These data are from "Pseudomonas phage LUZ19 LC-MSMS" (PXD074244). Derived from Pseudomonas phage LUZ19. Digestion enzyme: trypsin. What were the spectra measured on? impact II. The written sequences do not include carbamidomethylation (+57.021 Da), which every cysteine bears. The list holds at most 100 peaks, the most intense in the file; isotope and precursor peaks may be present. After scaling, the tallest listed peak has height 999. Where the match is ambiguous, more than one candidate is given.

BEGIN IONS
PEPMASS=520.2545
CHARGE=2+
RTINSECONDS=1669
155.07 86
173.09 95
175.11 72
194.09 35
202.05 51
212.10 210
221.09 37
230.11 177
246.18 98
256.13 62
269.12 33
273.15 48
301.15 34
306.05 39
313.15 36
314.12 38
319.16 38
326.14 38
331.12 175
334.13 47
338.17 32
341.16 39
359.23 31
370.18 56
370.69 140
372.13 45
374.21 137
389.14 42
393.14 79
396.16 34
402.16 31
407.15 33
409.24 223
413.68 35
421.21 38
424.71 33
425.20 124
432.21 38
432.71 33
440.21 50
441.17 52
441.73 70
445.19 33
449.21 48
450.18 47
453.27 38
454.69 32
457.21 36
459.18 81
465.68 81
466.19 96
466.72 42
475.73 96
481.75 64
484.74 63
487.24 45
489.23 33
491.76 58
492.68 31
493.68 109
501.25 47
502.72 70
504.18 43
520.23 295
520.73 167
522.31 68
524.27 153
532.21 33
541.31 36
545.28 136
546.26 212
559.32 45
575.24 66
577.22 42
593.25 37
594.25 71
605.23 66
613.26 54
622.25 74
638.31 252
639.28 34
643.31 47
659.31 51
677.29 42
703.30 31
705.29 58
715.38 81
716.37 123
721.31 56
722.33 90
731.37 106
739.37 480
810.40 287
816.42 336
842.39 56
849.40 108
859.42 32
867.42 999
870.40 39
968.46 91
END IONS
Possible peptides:
1. ATGATNDYVK - secure, 99%
Mods: none
Molecular formula: C44H70N12O17
Precursor error: -3.6 ppm
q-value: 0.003
Source protein: Major capsid protein (gp32, A9J7B7)
Location: 221-230
Organism: Pseudomonas phage
Specificity: one end was not made by the enzyme
Order not fixed by the main ion series: V9-K10
Fragment matches: y2 = 246.18, y3 = 409.24, y4 = 524.27, y5 = 638.31, y6 = 739.37, y6^2 = 370.18, y7 = 810.40, y8 = 867.42, y9 = 968.46, y9^2 = 484.74, b2 = 173.09, b3 = 230.11, b4 = 301.15, y6-NH3 = 722.33, y8-H2O = 849.40, y8-H2O^2 = 425.20, y9-H2O^2 = 475.73, b3-H2O = 212.10, b7-H2O = 613.26, a4 = 273.15, internal TND = 331.12, internal ATND = 402.16